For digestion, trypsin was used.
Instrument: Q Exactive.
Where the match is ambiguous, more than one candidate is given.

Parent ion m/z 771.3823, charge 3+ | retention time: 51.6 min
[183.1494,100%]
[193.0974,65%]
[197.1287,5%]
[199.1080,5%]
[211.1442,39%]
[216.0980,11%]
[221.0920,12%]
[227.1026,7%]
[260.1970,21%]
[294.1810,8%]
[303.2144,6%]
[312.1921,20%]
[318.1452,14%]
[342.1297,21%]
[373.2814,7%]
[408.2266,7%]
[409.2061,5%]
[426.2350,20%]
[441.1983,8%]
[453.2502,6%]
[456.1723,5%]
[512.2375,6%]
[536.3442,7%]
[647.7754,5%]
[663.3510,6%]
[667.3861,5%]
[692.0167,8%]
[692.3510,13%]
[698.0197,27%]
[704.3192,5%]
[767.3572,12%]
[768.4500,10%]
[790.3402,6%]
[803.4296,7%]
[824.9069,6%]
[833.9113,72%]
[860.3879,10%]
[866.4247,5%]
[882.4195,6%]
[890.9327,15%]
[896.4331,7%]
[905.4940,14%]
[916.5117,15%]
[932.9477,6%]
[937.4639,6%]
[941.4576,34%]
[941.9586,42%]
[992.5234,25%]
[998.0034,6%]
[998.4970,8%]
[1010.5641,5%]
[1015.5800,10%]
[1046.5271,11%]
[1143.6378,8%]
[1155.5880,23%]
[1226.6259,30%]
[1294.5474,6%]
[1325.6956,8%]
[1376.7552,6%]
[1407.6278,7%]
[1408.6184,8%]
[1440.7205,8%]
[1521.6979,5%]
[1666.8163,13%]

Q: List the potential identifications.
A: GYPITNPEDVAYSHTMYIIK
Match confidence: almost certain, 99%

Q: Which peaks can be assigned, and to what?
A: int. PI-CO 183.1494, a(2) 193.0974, int. PE-CO 199.1080, int. PI 211.1442, int. TN 216.0980, b(2) 221.0920, int. PE 227.1026, y(2) 260.1970, int. PIT-H2O 294.1810, int. PIT 312.1921, b(3) 318.1452, int. PED 342.1297, y(3) 373.2814, int. PITN 426.2350, int. PEDV 441.1983, y(7)(2+) 453.2502, int. NPED 456.1723, int. PEDVA 512.2375, y(4) 536.3442, y(11)(2+) 663.3510, y(5) 667.3861, y(18)(3+) 698.0197, y(14)-H2O(2+) 824.9069, y(14)(2+) 833.9113, y(15)-NH3(2+) 882.4195, y(15)(2+) 890.9327, y(7) 905.4940, y(16)-NH3(2+) 932.9477, y(16)(2+) 941.4576, y(16)(2+) iso1 941.9586, y(8) 992.5234, y(17)(2+) 998.0034, y(17)(2+) iso1 998.4970, y(18)(2+) 1046.5271, y(9) 1155.5880, y(10) 1226.6259, y(11) 1325.6956, y(12) 1440.7205, y(14) 1666.8163